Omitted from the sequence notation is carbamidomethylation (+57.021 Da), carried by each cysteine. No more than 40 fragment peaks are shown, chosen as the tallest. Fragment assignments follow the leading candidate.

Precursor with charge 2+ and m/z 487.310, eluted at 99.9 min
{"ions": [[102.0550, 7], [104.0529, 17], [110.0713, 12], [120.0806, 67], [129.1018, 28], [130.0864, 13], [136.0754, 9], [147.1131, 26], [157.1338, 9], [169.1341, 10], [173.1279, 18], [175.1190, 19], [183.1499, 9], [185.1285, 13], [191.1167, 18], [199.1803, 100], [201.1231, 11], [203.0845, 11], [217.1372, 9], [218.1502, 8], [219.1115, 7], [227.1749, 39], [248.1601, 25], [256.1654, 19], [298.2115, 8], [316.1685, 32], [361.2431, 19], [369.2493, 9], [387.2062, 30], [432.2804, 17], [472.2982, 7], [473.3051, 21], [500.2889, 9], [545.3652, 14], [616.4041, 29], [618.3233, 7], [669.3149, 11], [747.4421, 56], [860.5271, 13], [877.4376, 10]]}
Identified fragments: [(104.05, "imm M"), (129.10, "y_1-H2O"), (130.09, "y_1-NH3"), (147.11, "y_1"), (157.13, "AL-CO internal"), (185.13, "AL internal"), (199.18, "a_2"), (203.08, "MA internal"), (227.17, "b_2"), (248.16, "y_2"), (256.17, "ALA internal"), (298.21, "LAL internal"), (316.17, "LMA internal"), (361.24, "y_3"), (369.25, "ALAL internal"), (387.21, "MALA internal"), (432.28, "y_4"), (545.37, "y_5"), (616.40, "y_6"), (747.44, "y_7"), (860.53, "y_8")]
Possible identities:
1. ILMALALTK, probability 99%
Mods: none | Calculated monoisotopic mass: 972.6042 Da | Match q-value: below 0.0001 | Protein: Periplasmic L-asparaginase II (ansB, Q1LN10) | Protein positions: 353-361 | Taxon: Cupriavidus metallidurans | Measured neutral mass: 972.605 Da

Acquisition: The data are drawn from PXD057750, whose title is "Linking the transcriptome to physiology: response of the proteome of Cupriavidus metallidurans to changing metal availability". Species of origin: Cupriavidus metallidurans CH34. Recorded for this sample: medium: Tris-buffered mineral salt medium with sodium gluconate. Proteins were proteolysed with trypsin. The mass spectrometer used was Orbitrap Exploris 480, with HCD as the fragmentation method.